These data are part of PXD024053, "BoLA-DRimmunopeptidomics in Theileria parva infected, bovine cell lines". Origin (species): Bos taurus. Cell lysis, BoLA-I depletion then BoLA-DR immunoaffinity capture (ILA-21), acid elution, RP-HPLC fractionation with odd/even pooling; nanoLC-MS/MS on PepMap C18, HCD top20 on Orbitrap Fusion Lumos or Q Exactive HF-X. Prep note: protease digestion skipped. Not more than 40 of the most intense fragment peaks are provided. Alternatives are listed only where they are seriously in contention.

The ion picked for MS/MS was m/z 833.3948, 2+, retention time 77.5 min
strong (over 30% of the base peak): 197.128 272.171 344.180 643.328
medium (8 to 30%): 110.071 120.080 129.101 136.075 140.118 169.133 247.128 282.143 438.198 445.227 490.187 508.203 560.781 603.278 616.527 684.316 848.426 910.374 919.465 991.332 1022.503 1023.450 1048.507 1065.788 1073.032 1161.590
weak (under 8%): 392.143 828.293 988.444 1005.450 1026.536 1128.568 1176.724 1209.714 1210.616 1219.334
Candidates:
1. DASFSISSDLPTTPVE [90%]
Modified residues: none
Calculated monoisotopic mass: 1664.7781 Da
Intensity explained: 51%
Backbone bonds with an ion: 6 of 15
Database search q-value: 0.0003
Taxon: Bos taurus
Observed mass: 1664.775 Da
Peak identities: 120.08: imm(F), 169.13: int(PV-CO), 197.13: int(PV), 247.13: y2, 344.18: y3, 445.23: y4, 490.19: b5-H2O, 508.20: b5, 603.28: b6-H2O, 643.33: y6, 910.37: b9, 1005.45: b10-H2O, 1023.45: b10